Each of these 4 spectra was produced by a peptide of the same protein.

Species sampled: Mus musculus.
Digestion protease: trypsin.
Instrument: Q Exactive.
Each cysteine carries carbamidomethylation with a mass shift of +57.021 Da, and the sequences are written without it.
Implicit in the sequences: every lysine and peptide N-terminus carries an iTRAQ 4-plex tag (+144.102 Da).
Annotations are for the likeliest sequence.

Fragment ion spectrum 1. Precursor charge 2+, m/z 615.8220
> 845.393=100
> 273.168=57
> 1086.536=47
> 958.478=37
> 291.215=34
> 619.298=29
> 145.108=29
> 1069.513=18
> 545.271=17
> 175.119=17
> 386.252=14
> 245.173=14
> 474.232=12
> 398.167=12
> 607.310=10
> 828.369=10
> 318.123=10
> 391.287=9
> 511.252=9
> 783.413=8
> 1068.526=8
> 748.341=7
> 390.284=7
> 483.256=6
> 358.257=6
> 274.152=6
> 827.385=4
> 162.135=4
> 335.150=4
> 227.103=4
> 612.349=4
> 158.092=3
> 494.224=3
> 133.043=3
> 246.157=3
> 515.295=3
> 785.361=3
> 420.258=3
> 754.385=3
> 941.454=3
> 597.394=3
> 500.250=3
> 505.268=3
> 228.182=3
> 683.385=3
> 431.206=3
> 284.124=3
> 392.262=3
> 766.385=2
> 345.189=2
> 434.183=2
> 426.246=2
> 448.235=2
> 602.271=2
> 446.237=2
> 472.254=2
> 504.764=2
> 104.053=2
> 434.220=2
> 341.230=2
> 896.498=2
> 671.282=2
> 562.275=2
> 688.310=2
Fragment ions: 175.12 is y1, 335.15 is y2, 448.24 is y3, 562.28 is y4, 619.30 is y5, 748.34 is y6, 845.39 is y7, 958.48 is y8, 273.17 is b1, 386.25 is b2, 612.35 is b4, 783.41 is b6, 896.50 is b7, 158.09 is y1-NH3, 318.12 is y2-NH3, 431.21 is y3-NH3, 602.27 is y5-NH3, 827.39 is y7-H2O, 828.37 is y7-NH3, 941.45 is y8-NH3, 766.39 is b6-NH3, 245.17 is a1, 358.26 is a2, 607.31 is p-NH3++, 227.10 is internal-PE, 284.12 is internal-PEG, 398.17 is internal-PEGN, 511.25 is internal-PEGNI, 671.28 is internal-PEGNIC, 133.04 is imm. C(cam), 145.11 is cleaved tag
Call: QLPEGNICR, very high

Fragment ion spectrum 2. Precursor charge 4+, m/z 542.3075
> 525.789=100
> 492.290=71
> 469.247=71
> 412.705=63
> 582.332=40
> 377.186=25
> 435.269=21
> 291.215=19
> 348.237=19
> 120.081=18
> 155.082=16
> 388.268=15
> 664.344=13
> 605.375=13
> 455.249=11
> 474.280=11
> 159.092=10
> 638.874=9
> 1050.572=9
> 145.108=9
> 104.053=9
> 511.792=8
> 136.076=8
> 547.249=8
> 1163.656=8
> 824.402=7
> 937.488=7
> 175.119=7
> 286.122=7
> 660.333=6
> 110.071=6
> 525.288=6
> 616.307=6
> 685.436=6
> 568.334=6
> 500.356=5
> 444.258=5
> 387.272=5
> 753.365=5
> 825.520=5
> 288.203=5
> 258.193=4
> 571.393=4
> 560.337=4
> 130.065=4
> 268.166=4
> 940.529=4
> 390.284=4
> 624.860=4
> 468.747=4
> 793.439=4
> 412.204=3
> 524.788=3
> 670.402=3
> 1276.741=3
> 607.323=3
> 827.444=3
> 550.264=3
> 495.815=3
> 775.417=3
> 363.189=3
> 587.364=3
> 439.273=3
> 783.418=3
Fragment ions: 291.22 is y1, 348.24 is y2, 435.27 is y3, 492.29 is y4, 605.38 is y5, 793.44 is y7, 616.31 is b5, 753.37 is b6, 377.19 is b6++, 824.40 is b7, 412.71 is b7++, 937.49 is b8, 469.25 is b8++, 1050.57 is b9, 525.79 is b9++, 1163.66 is b10, 582.33 is b10++, 1276.74 is b11, 638.87 is b11++, 474.28 is y4-H2O, 587.36 is y5-H2O, 155.08 is internal-PG, 268.17 is internal-LPG, 286.12 is internal-PGM, 104.05 is imm. M, 110.07 is imm. H, 145.11 is cleaved tag
Call: VGEGEHAILLLPGMLGSGK, very high

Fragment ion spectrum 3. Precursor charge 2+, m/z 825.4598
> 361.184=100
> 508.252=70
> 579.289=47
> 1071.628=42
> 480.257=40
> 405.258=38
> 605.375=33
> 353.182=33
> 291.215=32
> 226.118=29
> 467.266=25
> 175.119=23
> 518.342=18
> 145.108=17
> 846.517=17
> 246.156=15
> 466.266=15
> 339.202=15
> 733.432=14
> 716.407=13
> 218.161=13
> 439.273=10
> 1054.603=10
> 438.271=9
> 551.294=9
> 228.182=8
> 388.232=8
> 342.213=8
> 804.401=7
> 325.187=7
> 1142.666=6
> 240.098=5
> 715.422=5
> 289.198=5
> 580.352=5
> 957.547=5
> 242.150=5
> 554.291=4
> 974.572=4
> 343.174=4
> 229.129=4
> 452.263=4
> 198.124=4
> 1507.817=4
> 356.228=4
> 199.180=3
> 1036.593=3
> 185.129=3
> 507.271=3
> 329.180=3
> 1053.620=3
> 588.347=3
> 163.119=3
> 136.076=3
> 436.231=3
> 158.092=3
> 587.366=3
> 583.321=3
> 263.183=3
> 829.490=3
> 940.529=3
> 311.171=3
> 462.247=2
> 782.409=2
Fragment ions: 291.22 is y1, 405.26 is y2, 518.34 is y3, 605.38 is y4, 733.43 is y5, 846.52 is y6, 974.57 is y7, 1071.63 is y8, 1142.67 is y9, 246.16 is b1, 361.18 is b2, 508.25 is b3, 579.29 is b4, 804.40 is b6, 388.23 is y2-NH3, 587.37 is y4-H2O, 588.35 is y4-NH3, 715.42 is y5-H2O, 716.41 is y5-NH3, 829.49 is y6-NH3, 957.55 is y7-NH3, 1053.62 is y8-H2O, 1054.60 is y8-NH3, 343.17 is b2-H2O, 218.16 is a1, 480.26 is a3, 551.29 is a4, 198.12 is internal-PQ-CO, 226.12 is internal-PQ, 242.15 is internal-QL, 311.17 is internal-LQS-H2O, 329.18 is internal-LQS, 339.20 is internal-PQL, 554.29 is internal-PQLQS, 145.11 is cleaved tag
Call: TDFAPQLQSLNK, very high

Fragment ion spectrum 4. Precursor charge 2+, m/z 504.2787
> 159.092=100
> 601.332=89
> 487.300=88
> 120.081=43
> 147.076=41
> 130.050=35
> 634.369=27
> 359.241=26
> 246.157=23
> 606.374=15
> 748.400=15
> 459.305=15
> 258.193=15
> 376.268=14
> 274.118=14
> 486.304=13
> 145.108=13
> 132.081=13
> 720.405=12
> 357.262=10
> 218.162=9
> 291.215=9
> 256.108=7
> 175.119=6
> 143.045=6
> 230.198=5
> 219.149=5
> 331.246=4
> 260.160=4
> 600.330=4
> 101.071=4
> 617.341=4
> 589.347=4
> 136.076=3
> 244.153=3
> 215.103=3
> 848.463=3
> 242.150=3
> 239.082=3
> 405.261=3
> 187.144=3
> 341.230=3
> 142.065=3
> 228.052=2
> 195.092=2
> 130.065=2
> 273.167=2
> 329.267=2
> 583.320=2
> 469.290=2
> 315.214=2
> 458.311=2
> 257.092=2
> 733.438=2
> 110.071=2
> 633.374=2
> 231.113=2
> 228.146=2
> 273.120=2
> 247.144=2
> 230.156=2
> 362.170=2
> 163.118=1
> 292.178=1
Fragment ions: 147.08 is y1, 260.16 is y2, 258.19 is b1, 357.26 is b2, 486.30 is b3, 601.33 is b4, 748.40 is b5, 130.05 is y1-NH3, 242.15 is y2-H2O, 583.32 is b4-H2O, 230.20 is a1, 329.27 is a2, 458.31 is a3, 720.41 is a5, 101.07 is imm. Q, 120.08 is imm. F, 145.11 is cleaved tag
Call: LVEDFLQ, very high

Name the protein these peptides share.
Serine hydrolase BPHL (Bphl, Q8R164).

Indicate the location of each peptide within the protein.
VGEGEHAILLLPGMLGSGK (56-74), TDFAPQLQSLNK (75-86), QLPEGNICR (218-226), LVEDFLQ (285-291).

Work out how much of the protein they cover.
Of 291 residues, they cover 47 (16%).